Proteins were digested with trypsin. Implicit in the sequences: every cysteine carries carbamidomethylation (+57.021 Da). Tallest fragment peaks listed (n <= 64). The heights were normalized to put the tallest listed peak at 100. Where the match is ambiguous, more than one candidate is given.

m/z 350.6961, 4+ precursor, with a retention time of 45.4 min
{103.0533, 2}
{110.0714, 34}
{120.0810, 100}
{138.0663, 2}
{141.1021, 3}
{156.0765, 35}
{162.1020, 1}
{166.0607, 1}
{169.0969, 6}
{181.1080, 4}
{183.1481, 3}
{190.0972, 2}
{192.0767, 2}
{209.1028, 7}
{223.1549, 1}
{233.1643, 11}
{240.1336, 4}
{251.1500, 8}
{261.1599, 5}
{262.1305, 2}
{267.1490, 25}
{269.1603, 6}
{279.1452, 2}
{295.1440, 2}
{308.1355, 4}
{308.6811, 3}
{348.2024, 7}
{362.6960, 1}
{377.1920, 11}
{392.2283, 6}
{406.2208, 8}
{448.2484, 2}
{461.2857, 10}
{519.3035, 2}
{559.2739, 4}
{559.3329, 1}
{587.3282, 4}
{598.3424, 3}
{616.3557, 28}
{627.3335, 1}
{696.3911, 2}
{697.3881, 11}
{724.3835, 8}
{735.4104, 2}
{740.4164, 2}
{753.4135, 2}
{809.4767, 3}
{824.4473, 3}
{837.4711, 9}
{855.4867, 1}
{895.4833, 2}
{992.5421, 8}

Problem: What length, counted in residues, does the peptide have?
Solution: The peptide is 12 residues long.

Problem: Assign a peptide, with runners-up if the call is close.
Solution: IFFPAAHPIHLH (confidence 0.99)

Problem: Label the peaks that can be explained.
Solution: 156.0765 y1, 269.1603 y2, 406.2208 y3, 519.3035 y4, 616.3557 y5, 308.6811 y5^2, 753.4135 y6, 824.4473 y7, 895.4833 y8, 448.2484 y8^2, 992.5421 y9, 261.1599 b2, 138.0663 y1-18, 251.1500 y2-18, 233.1643 a2, 141.1021 int PA-28, 169.0969 int PA, 181.1080 int AH-28, 209.1028 int AH, 240.1336 int PAA, 267.1490 int FF-28, 295.1440 int FF, 348.2024 int HPI, 377.1920 int PAAH, 461.2857 int PIHL, 587.3282 int PAAHPI, 110.0714 immonium H, 120.0810 immonium F

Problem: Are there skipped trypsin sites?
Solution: It has none.